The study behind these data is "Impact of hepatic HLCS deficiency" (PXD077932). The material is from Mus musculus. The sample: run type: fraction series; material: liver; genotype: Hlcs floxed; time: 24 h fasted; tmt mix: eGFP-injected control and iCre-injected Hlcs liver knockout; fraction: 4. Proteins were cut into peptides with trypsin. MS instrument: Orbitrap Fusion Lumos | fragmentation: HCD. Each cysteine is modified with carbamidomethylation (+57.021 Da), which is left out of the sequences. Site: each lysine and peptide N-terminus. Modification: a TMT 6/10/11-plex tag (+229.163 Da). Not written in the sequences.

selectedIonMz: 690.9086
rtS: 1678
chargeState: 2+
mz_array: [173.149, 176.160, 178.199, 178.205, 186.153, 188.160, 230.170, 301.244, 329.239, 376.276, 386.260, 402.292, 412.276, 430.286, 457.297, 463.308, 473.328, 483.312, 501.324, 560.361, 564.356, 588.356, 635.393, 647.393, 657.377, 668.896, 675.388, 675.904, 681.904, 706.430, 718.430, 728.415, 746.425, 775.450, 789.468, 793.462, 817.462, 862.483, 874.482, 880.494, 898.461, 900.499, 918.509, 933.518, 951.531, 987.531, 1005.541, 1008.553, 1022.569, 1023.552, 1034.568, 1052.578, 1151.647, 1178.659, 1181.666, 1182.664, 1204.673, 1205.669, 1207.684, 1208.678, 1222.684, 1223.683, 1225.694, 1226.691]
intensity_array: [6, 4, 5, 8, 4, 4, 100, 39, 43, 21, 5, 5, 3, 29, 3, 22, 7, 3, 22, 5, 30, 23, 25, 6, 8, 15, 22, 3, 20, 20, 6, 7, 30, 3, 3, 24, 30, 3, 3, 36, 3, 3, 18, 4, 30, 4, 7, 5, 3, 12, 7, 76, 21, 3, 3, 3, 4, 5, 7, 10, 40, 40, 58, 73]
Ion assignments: 376.276 = y1 | 463.308 = y2 | 564.356 = y3 | 635.393 = y4 | 706.430 = y5 | 793.462 = y6 | 880.494 = y7 | 951.531 = y8 | 1052.578 = y9 | 329.239 = b1 | 430.286 = b2 | 501.324 = b3 | 588.356 = b4 | 675.388 = b5 | 746.425 = b6 | 817.462 = b7 | 918.509 = b8 | 1005.541 = b9 | 775.450 = y6-H2O | 862.483 = y7-H2O | 933.518 = y8-H2O | 1034.568 = y9-H2O | 412.276 = b2-H2O | 483.312 = b3-H2O | 657.377 = b5-H2O | 728.415 = b6-H2O | 900.499 = b8-H2O | 987.531 = b9-H2O | 301.244 = a1 | 402.292 = a2 | 473.328 = a3 | 560.361 = a4 | 647.393 = a5 | 718.430 = a6 | 789.468 = a7 | 681.904 = p-H2O^2 | 230.170 = tag ion
Leading candidate: VTASSAATSK, 99%
Molecular formula: C53[13C]8H107N13[15N]2O20 | Error: +0.0 ppm | Matched intensity: 68% | Cleavages seen: 9 of 9 | Source protein: Calpastatin (Cast, P51125) | Precursor neutral mass: 1379.803 Da | Stretches of unproven order: none